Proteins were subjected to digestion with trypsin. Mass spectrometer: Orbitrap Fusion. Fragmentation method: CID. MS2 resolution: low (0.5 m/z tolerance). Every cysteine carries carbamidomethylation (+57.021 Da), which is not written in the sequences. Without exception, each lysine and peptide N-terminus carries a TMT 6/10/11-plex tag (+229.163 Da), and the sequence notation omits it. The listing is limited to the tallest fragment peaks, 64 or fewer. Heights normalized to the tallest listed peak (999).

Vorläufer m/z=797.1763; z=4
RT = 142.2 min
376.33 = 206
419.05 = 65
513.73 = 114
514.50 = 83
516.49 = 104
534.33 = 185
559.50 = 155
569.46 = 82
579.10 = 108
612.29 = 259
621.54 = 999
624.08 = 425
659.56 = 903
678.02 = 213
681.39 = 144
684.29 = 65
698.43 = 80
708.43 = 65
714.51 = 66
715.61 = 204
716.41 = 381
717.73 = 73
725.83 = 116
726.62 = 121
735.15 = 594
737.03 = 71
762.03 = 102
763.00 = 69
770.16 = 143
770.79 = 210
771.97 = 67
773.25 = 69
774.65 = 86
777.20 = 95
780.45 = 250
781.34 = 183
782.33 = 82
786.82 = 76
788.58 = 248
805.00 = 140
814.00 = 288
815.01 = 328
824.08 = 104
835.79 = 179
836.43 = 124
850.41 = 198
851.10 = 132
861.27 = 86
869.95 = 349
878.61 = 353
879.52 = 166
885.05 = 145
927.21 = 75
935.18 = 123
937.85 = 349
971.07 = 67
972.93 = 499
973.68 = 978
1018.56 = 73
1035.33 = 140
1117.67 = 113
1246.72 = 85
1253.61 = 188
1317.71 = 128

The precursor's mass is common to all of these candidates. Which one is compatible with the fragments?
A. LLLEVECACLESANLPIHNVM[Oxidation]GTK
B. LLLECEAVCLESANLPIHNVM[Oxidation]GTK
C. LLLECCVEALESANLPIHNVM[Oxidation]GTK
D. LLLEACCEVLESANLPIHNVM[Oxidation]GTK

(C)

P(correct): 0.99
What each peak is: y1+ at 376.33; y3+ at 534.33; b3+ at 569.46; y9++ at 621.54; y15+++ or b8++ at 624.08; b9++ at 659.56; y10++ at 678.02; y4+ at 681.39; b4+ at 698.43; y11++ at 735.15; y12++ or y19-H2O+++ at 770.79; y5+ at 780.45; y13++ at 814.00; b12-H2O++ at 815.01; b12++ at 824.08; b13-H2O++ at 850.41; y14++ at 878.61; y15++ at 935.18; b15++ at 972.93; b6+ at 1018.56; y17++ at 1035.33; b7+ at 1117.67; b8+ at 1246.72; b20++ at 1253.61; b9+ at 1317.71